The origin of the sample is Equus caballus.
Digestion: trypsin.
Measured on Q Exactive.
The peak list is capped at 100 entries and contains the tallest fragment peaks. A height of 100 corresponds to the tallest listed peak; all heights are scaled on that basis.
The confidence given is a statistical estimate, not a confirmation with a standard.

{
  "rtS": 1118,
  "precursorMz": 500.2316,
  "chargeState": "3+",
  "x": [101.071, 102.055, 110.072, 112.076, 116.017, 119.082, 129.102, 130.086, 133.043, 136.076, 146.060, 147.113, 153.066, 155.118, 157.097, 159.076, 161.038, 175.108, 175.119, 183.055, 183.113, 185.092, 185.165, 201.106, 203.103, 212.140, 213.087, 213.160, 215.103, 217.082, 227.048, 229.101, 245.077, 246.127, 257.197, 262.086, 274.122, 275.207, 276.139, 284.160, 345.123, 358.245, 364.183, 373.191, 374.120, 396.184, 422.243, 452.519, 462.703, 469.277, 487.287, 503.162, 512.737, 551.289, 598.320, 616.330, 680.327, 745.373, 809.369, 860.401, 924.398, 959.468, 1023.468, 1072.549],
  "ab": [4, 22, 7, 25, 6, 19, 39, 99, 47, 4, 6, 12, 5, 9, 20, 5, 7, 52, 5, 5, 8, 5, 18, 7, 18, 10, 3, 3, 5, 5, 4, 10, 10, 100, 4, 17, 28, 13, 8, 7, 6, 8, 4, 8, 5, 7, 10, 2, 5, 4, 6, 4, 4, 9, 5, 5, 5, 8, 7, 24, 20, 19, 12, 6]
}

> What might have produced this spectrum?
TTC(cam)LVDEEEM(ox)KK, 99%

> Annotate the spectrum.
{"102.055": "immonium E", "129.102": "y1-H2O", "130.086": "y1-NH3", "133.043": "immonium C(cam)", "147.113": "y1", "175.108": "a2", "185.092": "b2-H2O", "203.103": "b2", "257.197": "y2-H2O", "275.207": "y2", "345.123": "b3-H2O", "358.245": "y3-CH4SO", "373.191": "int C(cam)LV", "374.120": "int DEE", "396.184": "y6-H2O++", "422.243": "y3", "462.703": "y7++", "487.287": "y4-CH4SO", "503.162": "int DEEE", "551.289": "y4", "616.330": "y5-CH4SO", "680.327": "y5", "745.373": "y6-CH4SO", "809.369": "y6", "860.401": "y7-CH4SO", "924.398": "y7", "959.468": "y8-CH4SO", "1023.468": "y8", "1072.549": "y9-CH4SO"}

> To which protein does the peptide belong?
Inter-alpha-trypsin inhibitor heavy chain H1 (ITIH1, A0A9L0S1S1), residues 537 to 548.

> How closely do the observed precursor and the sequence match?
The calculated m/z is 500.2303, so the error is +2.6 ppm.

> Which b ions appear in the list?
b2.